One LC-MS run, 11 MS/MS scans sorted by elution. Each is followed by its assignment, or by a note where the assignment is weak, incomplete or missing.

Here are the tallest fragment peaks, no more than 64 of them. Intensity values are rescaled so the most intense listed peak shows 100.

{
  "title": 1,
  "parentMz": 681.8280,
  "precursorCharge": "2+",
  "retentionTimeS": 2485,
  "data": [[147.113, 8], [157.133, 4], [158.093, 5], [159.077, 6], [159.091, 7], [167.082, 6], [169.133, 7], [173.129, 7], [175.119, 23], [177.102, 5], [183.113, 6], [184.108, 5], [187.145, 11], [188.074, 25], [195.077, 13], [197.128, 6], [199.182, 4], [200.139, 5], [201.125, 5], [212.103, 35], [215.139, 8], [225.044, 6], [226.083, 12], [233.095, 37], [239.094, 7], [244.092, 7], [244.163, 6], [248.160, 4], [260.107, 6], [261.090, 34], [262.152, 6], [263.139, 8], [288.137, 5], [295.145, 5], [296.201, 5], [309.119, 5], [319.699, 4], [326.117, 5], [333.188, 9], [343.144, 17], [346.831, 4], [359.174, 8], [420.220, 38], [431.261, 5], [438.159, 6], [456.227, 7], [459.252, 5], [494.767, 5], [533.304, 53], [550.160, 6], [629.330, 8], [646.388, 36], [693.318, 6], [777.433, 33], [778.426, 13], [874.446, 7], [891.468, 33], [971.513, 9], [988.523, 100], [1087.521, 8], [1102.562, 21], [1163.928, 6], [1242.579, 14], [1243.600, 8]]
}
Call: MENPNMLLSASR
Estimated confidence: secure, 99%
Labelled peaks: 158.093 [y1-NH3+], 159.077 [int(SA)], 173.129 [int(LS-CO)], 175.119 [y1+], 183.113 [int(LS-H2O)], 184.108 [int(NP-CO)], 201.125 [int(LS)], 212.103 [int(NP)], 226.083 [int(EN-H2O)], 233.095 [a2+], 244.092 [int(EN)], 261.090 [b2+], 262.152 [y2+], 333.188 [y3+], 343.144 [int(PNM)], 359.174 [int(NML)], 420.220 [y4+], 456.227 [int(PNML)], 494.767 [y9++], 533.304 [y5+], 646.388 [y6+], 777.433 [y7+], 874.446 [y8-NH3+], 891.468 [y8+], 988.523 [y9+], 1102.562 [y10+]

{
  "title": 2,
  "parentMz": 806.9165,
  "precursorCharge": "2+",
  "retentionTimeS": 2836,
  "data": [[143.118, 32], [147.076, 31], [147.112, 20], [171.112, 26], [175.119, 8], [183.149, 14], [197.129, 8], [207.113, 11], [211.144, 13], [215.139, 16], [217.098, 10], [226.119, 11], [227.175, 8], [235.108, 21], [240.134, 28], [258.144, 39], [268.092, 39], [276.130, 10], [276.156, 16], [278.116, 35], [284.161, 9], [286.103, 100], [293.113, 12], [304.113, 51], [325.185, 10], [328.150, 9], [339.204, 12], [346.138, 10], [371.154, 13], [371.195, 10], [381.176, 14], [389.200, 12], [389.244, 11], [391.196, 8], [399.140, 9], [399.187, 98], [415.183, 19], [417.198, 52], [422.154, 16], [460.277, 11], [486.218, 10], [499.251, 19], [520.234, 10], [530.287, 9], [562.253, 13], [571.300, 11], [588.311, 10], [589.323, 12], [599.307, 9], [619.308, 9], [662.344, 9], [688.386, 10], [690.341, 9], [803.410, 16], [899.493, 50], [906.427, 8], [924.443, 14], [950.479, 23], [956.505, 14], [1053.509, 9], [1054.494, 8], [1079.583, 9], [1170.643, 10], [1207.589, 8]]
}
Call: AVFSEKFDVEAIEK with an M+1 precursor
Estimated confidence: secure, 99%
Labelled peaks: 143.118 [a2+], 147.112 [y1+], 171.112 [b2+], 258.144 [y2-H2O+], 276.156 [y2+], 389.244 [y3+], 391.196 [int(KFD)], 415.183 [int(DVEA)], 460.277 [y4+], 571.300 [y5-H2O+], 589.323 [y5+], 662.344 [b6+], 688.386 [y6+], 803.410 [y7+], 906.427 [b8-H2O+], 924.443 [b8+], 950.479 [y8+]

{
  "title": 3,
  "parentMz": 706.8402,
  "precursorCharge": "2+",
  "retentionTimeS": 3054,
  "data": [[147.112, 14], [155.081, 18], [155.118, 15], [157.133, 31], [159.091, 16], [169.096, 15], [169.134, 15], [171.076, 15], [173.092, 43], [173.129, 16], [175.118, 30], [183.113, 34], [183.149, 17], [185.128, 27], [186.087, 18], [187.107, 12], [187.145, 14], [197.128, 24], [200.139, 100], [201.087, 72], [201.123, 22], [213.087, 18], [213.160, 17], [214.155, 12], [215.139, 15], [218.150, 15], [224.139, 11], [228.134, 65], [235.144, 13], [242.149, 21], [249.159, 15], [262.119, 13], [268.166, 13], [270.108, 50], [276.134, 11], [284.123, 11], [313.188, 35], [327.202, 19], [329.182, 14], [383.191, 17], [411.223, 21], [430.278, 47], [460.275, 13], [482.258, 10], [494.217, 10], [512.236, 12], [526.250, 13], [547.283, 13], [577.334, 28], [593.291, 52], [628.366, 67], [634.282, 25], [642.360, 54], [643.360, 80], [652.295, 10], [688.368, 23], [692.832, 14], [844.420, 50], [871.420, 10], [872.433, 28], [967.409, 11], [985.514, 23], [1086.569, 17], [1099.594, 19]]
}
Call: AEVPGDPLGDEWK
Estimated confidence: uncertain, 40%
Labelled peaks: 147.112 [y1+], 159.091 [immonium W], 173.092 [a2+], 201.087 [b2+], 634.282 [y5+], 844.420 [y7+]

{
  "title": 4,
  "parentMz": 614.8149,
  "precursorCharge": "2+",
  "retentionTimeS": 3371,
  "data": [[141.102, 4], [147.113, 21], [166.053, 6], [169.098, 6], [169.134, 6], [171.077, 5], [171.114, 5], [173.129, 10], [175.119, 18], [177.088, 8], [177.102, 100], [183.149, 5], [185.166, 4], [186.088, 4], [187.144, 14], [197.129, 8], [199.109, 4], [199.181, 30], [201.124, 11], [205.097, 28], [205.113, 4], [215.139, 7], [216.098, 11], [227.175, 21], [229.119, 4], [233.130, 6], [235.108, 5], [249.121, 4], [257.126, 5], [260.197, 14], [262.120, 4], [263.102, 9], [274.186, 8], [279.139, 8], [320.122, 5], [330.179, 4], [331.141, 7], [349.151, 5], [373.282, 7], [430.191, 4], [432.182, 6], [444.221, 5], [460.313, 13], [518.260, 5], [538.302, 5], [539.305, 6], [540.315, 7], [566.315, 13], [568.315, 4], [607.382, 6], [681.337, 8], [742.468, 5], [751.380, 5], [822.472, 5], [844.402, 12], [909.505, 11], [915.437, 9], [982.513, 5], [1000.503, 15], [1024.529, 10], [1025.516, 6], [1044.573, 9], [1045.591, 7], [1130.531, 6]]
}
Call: GFDSTNFSILK
Estimated confidence: secure, 99%
Labelled peaks: 147.113 [y1+], 177.102 [a2+], 205.097 [b2+], 260.197 [y2+], 320.122 [b3+], 331.141 [int(NFS-H2O)], 349.151 [int(NFS)], 373.282 [y3+], 460.313 [y4+], 607.382 [y5+], 822.472 [y7+], 909.505 [y8+], 1024.529 [y9+]

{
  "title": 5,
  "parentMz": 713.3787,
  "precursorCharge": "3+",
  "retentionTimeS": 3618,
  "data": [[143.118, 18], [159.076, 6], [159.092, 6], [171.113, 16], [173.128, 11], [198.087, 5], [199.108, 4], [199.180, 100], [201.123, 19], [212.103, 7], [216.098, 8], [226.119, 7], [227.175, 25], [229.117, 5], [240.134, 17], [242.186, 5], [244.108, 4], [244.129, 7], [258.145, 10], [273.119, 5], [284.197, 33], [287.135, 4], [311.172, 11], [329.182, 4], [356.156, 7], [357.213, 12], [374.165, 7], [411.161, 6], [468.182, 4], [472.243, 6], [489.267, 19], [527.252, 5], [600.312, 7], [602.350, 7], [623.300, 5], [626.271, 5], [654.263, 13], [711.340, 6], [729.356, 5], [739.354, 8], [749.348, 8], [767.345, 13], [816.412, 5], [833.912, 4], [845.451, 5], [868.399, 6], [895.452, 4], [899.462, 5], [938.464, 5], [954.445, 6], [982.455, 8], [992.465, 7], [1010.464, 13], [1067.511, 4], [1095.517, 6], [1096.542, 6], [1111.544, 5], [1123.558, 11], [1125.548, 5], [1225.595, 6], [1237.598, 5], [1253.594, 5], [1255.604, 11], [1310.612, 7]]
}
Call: LIGLSANTLGSHEGWIKDIN
Estimated confidence: probable, 90%
Labelled peaks: 159.092 [immonium W], 199.180 [a2+], 227.175 [b2+], 229.117 [y2-NH3+], 240.134 [int(GLS-H2O)], 258.145 [int(GLS)], 273.119 [int(SAN)], 284.197 [b3+], 287.135 [int(ANT)], 311.172 [int(NTL-H2O)], 329.182 [int(NTL)], 357.213 [int(IKD)], 374.165 [int(SANT)], 411.161 [int(GSHE)], 472.243 [y4-NH3+], 489.267 [y4+], 602.350 [y5+], 845.451 [y7+], 1111.544 [y9+], 1237.598 [y11-H2O+], 1255.604 [y11+]

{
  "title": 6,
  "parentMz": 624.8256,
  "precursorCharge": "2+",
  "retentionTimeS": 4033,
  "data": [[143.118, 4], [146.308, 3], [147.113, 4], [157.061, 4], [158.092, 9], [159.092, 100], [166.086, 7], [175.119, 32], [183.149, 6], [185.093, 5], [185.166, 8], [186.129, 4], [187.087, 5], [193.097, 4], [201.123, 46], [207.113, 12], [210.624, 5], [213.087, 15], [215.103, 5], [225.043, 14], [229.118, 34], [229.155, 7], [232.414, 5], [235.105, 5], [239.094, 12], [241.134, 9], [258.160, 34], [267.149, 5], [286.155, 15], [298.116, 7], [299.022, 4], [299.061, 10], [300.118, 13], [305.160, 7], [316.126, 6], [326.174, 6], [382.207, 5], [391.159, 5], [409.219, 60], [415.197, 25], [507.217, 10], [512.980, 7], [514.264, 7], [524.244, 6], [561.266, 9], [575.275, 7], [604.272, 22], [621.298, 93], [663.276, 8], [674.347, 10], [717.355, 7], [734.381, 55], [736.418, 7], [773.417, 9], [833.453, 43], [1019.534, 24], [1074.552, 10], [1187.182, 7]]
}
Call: VEWVIPDSFR with an M+1 precursor
Estimated confidence: secure, 99%
Labelled peaks: 158.092 [y1-NH3+], 159.092 [immonium W], 175.119 [y1+], 185.093 [int(PD-CO)], 201.123 [a2+], 207.113 [int(SF-CO)], 213.087 [int(PD)], 229.118 [b2+], 235.105 [int(SF)], 258.160 [int(WV-CO)], 286.155 [int(WV)], 300.118 [int(PDS)], 305.160 [y2-NH3+], 409.219 [y3+], 415.197 [b3+], 507.217 [y4-NH3+], 514.264 [b4+], 524.244 [y4+], 604.272 [y5-NH3+], 621.298 [y5+], 717.355 [y6-NH3+], 734.381 [y6+], 833.453 [y7+], 1019.534 [y8+]

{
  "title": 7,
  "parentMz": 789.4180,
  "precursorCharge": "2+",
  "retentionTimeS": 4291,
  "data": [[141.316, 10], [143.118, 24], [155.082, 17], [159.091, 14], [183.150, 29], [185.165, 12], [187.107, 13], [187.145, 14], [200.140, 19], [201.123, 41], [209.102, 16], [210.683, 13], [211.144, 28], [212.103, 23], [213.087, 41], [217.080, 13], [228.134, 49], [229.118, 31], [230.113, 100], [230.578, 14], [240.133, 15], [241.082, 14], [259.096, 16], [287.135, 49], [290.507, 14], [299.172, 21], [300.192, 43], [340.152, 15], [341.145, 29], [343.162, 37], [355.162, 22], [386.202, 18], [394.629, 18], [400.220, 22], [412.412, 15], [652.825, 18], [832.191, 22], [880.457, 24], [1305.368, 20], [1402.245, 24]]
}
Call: NPEQLQAVIGQLGPN
Estimated confidence: probable, 90%
Labelled peaks: 212.103 [b2+], 213.087 [y2-NH3+], 230.113 [y2+], 287.135 [y3+], 299.172 [int(QAV)], 341.145 [b3+], 355.162 [int(PEQ)], 400.220 [y4+], 880.457 [b8+]

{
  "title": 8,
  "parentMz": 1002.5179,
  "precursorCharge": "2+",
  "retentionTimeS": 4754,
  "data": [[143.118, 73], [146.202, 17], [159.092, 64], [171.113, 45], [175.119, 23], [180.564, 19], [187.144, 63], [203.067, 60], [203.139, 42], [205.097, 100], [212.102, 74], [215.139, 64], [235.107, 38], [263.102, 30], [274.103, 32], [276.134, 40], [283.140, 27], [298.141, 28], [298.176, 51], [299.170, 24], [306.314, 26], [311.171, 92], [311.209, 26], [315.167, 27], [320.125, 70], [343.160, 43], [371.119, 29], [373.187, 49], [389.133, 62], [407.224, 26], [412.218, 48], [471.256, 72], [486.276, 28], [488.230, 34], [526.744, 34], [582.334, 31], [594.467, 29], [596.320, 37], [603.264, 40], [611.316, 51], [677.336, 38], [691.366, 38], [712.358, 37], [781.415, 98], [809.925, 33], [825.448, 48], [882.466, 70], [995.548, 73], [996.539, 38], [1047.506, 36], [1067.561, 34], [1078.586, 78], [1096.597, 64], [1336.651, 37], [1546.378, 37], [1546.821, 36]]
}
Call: GLGDKPNVTLTLSDADFGAL
Estimated confidence: probable, 90%
Labelled peaks: 143.118 [a2+], 171.113 [b2+], 203.139 [y2+], 274.103 [int(SDA)], 276.134 [int(FGA)], 311.171 [int(PNV)], 315.167 [a4+], 320.125 [int(DFG)], 343.160 [b4+], 389.133 [int(SDAD)], 407.224 [y4+], 412.218 [int(PNVT)], 471.256 [b5+], 781.415 [b8+], 882.466 [b9+], 995.548 [b10+], 1078.586 [b11-H2O+], 1096.597 [b11+]

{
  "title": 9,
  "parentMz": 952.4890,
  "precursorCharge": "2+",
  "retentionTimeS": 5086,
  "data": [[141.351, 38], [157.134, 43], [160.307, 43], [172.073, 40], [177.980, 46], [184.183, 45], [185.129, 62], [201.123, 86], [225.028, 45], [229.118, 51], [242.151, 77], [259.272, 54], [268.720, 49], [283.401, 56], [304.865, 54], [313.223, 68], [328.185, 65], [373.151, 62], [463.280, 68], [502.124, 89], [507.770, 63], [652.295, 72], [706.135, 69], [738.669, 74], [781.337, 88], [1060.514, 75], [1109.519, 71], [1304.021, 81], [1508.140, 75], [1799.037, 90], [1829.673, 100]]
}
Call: ALGVADGIVDLVESGETMK
Estimated confidence: uncertain, 60%
Labelled peaks: 157.134 [a2+], 185.129 [b2+], 242.151 [b3+], 652.295 [y6+], 781.337 [y7+]

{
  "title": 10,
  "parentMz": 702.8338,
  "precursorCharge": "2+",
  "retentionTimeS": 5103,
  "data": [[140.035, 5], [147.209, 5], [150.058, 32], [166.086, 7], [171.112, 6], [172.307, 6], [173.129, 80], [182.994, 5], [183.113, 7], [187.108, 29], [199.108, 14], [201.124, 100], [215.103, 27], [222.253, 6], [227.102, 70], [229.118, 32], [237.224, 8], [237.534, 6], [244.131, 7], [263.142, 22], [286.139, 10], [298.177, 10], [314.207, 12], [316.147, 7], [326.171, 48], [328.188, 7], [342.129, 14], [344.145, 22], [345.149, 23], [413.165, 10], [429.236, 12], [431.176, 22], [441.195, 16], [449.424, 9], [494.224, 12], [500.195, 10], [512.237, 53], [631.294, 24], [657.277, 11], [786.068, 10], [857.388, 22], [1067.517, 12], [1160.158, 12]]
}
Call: SLLDSDPEVADIM
Estimated confidence: secure, 99%
Labelled peaks: 150.058 [y1+], 173.129 [a2+], 183.113 [b2-H2O+], 201.124 [b2+], 263.142 [y2+], 286.139 [int(VAD)], 314.207 [b3+], 326.171 [int(PEV)], 342.129 [int(DPE)], 429.236 [b4+], 431.176 [int(LDSD)], 441.195 [int(DPEV)], 512.237 [int(PEVAD)], 631.294 [b6+], 857.388 [b8+]

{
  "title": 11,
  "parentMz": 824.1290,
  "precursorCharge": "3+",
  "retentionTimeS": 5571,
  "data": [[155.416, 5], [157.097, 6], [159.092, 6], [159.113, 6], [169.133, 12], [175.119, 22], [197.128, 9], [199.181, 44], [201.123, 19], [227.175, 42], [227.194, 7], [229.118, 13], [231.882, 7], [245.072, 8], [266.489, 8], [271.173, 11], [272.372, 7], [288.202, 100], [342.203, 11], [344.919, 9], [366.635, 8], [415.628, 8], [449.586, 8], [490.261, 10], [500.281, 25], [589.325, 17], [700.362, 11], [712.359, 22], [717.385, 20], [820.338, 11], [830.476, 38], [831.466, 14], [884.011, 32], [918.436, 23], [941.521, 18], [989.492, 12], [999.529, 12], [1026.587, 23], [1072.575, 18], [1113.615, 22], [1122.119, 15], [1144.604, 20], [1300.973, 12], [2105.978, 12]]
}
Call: LLVFDDLGRDVISPVLQVSDLR with an M+1 precursor
Estimated confidence: secure, 99%
Labelled peaks: 169.133 [int(PV-CO)], 175.119 [y1+], 197.128 [int(PV)], 199.181 [a2+], 201.123 [int(IS)], 227.175 [b2+], 229.118 [int(DL)], 271.173 [y2-NH3+], 288.202 [y2+], 490.261 [y4+], 589.325 [y5+], 700.362 [y6-NH3+], 717.385 [y6+], 830.476 [y7+], 884.011 [y16++], 941.521 [y17++], 1026.587 [y9+], 1072.575 [y19++], 1113.615 [y10+], 1122.119 [y20++], 1144.604 [b10+]

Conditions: Material from Madurella mycetomatis was analysed. Sample details: strain: MM55; material: mycelia; treatment: iron limitation; time: 7 days; medium: iron-deplete yeast nitrogen base with glucose and glutamine, pH 6.5; extract: SDS lysate, FASP tryptic digest. The digest was prepared with trypsin. The instrument was Q Exactive, and the fragmentation method was HCD.